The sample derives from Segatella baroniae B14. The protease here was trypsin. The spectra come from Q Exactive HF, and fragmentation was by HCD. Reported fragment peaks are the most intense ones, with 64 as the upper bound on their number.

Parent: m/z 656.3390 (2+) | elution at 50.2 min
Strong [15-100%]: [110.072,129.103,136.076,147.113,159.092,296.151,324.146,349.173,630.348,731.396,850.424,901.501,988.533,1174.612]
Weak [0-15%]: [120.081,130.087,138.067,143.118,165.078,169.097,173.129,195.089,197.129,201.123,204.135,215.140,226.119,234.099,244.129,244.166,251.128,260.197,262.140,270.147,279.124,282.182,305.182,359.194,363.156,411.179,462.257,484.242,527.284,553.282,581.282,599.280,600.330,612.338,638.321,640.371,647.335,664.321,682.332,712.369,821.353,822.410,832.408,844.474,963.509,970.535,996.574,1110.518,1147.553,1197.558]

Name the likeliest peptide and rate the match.
HWSGITPAISDK
Confidence: very strong, 99%

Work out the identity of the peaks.
ion	m/z
imm H	110.072
y(1)-H2O	129.103
y(1)-NH3	130.087
y(1)	147.113
imm W	159.092
internal PA	169.097
internal IS-CO	173.129
internal IT-H2O	197.129
internal IS	201.123
internal IT	215.140
y(2)-H2O	244.129
y(2)	262.140
internal TPA	270.147
internal PAI	282.182
a(2)	296.151
b(2)	324.146
y(3)	349.173
internal SGIT	359.194
b(3)	411.179
y(4)	462.257
internal PAISD	484.242
b(5)	581.282
y(6)-H2O	612.338
y(6)	630.348
parent-H2O(2+)	647.335
b(6)-H2O	664.321
b(6)	682.332
y(7)	731.396
b(8)-H2O	832.408
y(8)	844.474
b(8)	850.424
y(9)	901.501
b(9)	963.509
y(10)	988.533
b(11)-H2O	1147.553
y(11)	1174.612

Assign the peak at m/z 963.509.
The identity of the m/z 963.509 peak is b(9): the first 9 residues (HWSGITPAI), charge 1+.

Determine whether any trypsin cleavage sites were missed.
It has none.